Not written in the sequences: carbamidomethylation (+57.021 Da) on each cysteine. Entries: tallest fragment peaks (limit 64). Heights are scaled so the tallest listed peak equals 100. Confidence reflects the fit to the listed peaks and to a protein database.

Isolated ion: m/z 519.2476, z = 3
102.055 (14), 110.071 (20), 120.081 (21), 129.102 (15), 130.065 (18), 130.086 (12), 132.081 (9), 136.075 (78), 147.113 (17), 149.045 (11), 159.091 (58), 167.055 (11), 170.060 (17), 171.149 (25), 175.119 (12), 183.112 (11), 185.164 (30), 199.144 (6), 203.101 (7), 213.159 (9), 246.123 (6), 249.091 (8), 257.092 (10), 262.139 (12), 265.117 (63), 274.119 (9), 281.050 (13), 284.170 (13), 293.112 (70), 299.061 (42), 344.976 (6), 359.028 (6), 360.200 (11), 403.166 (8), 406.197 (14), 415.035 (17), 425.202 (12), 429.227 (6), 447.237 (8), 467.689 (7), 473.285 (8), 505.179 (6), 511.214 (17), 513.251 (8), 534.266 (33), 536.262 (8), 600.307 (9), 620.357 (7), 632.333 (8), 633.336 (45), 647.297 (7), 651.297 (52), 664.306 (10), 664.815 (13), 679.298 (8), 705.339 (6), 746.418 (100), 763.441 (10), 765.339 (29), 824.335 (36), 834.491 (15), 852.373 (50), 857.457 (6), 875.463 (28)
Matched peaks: 147.113 -> y1 +K | 262.139 -> y2 +D | 705.339 -> y6 | 679.298 -> y11++ | 199.144 -> b2 +VV | 129.102 -> y1-H2O | 130.086 -> y1-NH3 | 647.297 -> y11-CH4SO++ | 171.149 -> a2 | 102.055 -> Imm-E | 120.081 -> Imm-F
Plausible peptides:
#1 VVTM[Oxidation]QEFEDAKDK, probability 90%
Mods: oxidation on M4
Chemical formula: C66H106N16O25S
Calculated mass: 1554.7236 Da
Bonds covered: 4 of 12
Precursor neutral mass: 1554.721 Da
Stretches of unproven order: T3-F7, E8-K11
Probably mixed in: YELVSYHK/2 at m/z 519.77, with 284.170 -> y2 | 293.112 -> b2 | 406.197 -> b3 | 447.237 -> y3 | 534.266 -> y4 | 633.336 -> y5 | 746.418 -> y6 | 875.463 -> y7

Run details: The digestion used trypsin. The instrument was Orbitrap Exploris 480, and the fragmentation method was HCD.